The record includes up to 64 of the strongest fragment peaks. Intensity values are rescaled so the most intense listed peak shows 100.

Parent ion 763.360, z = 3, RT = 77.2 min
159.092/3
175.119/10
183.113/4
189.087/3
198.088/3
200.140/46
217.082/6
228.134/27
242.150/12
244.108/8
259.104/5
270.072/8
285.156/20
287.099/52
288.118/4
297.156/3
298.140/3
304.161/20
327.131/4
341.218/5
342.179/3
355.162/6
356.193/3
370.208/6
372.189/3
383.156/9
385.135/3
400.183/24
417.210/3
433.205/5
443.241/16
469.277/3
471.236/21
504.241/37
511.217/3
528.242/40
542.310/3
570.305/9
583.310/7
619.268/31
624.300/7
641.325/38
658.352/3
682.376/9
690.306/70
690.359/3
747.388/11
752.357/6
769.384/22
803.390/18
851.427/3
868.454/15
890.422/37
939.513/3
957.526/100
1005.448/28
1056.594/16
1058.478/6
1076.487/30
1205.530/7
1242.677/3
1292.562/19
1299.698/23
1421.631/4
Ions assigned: 175.119 [y1], 189.087 [internal-SE-CO], 200.140 [internal-QV-CO], 217.082 [internal-SE], 228.134 [internal-QV], 242.150 [internal-LQ], 259.104 [a2], 270.072 [b2-NH3], 287.099 [b2], 288.118 [internal-SEA], 304.161 [y2], 341.218 [internal-LQV], 356.193 [internal-QVQ], 370.208 [internal-QLQ], 372.189 [a3], 383.156 [b3-NH3], 400.183 [b3], 433.205 [y3], 469.277 [internal-QLQV], 504.241 [y4], 511.217 [b4-NH3], 528.242 [b4], 619.268 [y5], 624.300 [b5-NH3], 641.325 [b5], 690.306 [y6], 752.357 [b6-NH3], 769.384 [b6], 803.390 [y7], 851.427 [b7-NH3], 868.454 [b7], 890.422 [y8], 1005.448 [y9], 1058.478 [y10-H2O], 1076.487 [y10], 1205.530 [y11], 1292.562 [y12]
Ranking:
#1 [Carbamidomethyl]-NDLQLQVQSEADSLADAEER, toss-up
#2 ND[Carbamidomethyl]LQLQVQSEADSLADAEER, long shot
Precursor neutral mass: 2287.058 Da

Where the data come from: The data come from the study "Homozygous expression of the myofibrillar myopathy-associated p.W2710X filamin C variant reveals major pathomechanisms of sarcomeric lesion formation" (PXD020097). Organism: Mus musculus. Laser microdissection of type I and II soleus fiber sarcoplasm; formic acid lysis, reduction/alkylation, tryptic digestion; ~200 ng peptides on UltiMate 3000 nano LC coupled to Q Exactive, label-free DDA; Mascot search, spectral counting. Sample conditions: material: soleus muscle fiber sarcoplasm, laser-microdissected; extract: tryptic digest. Cleaved with trypsin. The data come from Q Exactive.